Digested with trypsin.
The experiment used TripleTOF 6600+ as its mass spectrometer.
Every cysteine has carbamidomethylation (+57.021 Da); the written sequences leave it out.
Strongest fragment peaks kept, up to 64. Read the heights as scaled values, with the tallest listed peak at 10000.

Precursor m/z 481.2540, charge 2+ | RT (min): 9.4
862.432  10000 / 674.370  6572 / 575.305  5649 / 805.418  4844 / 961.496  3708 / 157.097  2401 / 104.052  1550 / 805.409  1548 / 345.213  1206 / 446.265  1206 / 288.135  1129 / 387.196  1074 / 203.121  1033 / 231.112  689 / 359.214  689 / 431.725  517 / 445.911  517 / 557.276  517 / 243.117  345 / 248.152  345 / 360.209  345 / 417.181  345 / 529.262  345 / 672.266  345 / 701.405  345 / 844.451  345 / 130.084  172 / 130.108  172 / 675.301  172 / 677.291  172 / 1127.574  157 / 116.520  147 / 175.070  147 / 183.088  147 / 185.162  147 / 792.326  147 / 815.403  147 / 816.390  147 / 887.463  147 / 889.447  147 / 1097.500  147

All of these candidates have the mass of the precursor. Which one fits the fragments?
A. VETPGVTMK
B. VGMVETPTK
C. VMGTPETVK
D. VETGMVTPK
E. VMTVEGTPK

B = VGMVETPTK. Matching the b and y ions to the spectrum gives 3 for A, 10 for B, 6 for C, 4 for D and 5 for E.

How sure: confident, 99%
Explained peaks:
104.052  immonium M
130.084  y1-NH3+
157.097  b2+
288.135  b3+
345.213  y3+
417.181  internal-GMVE
431.725  y8++
446.265  y4+
575.305  y5+
674.370  y6+
805.409  y7+
815.403  b8+
862.432  y8+
961.496  precursor+